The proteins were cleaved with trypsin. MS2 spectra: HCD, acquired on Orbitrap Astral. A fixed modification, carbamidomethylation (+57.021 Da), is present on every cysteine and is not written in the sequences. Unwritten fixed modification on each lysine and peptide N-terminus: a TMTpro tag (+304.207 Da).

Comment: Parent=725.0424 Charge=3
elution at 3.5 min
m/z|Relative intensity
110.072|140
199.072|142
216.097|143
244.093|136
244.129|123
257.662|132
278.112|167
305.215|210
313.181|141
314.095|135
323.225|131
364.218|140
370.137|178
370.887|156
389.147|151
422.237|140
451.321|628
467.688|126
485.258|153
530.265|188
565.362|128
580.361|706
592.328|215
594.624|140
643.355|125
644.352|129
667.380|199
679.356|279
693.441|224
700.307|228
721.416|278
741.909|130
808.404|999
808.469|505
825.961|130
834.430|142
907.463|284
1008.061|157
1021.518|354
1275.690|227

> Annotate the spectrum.
216.10 int NT; 244.09 int DQ; 305.22 cleaved tag; 451.32 y1+; 580.36 y2+; 592.33 b3+; 679.36 b4+; 693.44 y3+; 808.40 b5+; 808.47 y4+; 907.46 b6+; 1021.52 b7+

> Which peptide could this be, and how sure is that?
TADSEVNTDQDIEK
Certainty: 0.99

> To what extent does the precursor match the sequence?
Theoretical m/z = 725.0420, thus error = +0.5 ppm.